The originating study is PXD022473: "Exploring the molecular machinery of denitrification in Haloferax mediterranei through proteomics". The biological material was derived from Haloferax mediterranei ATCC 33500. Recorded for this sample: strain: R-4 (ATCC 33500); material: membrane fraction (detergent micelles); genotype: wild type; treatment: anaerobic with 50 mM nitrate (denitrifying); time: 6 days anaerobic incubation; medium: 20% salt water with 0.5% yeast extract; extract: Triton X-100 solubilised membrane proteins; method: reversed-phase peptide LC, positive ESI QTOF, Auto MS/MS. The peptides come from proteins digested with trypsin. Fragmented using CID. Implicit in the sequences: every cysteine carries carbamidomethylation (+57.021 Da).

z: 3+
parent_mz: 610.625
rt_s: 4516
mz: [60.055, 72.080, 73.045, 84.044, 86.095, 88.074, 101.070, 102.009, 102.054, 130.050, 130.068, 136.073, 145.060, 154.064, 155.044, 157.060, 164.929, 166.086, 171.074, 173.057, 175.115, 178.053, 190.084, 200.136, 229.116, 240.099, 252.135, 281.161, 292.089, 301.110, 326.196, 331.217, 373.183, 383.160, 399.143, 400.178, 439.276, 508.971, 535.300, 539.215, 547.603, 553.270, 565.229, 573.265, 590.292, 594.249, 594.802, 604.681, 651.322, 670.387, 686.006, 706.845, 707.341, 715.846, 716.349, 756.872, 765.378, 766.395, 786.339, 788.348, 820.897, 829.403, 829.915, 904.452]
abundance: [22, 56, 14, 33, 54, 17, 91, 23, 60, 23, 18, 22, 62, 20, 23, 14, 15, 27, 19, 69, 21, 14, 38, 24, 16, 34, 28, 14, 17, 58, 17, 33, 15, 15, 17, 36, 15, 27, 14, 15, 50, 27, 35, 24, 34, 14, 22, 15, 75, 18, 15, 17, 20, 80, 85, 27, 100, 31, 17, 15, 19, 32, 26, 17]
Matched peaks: imm V (72.080), imm E-H2O (84.044), imm L/I (86.095), imm Q (101.070), imm E (102.054), a1 (145.060), b1 (173.057), y1 (175.115), y4^2+ (252.135), b2 (301.110), y2 (331.217), b3-NH3 (383.160), b3 (400.178), y14^3+ (553.270), y11^2+ (651.322), y12-H2O^2+ (706.845), y12-NH3^2+ (707.341), y12^2+ (715.846), y12^2+ M+1 (716.349), y13-NH3^2+ (756.872), y13^2+ (765.378), y14-NH3^2+ (820.897), y14^2+ (829.403)
Peptide candidates:
1. (+43.01)-EQVENELAELEGDRR | 40%
Measured neutral mass: 1828.853 Da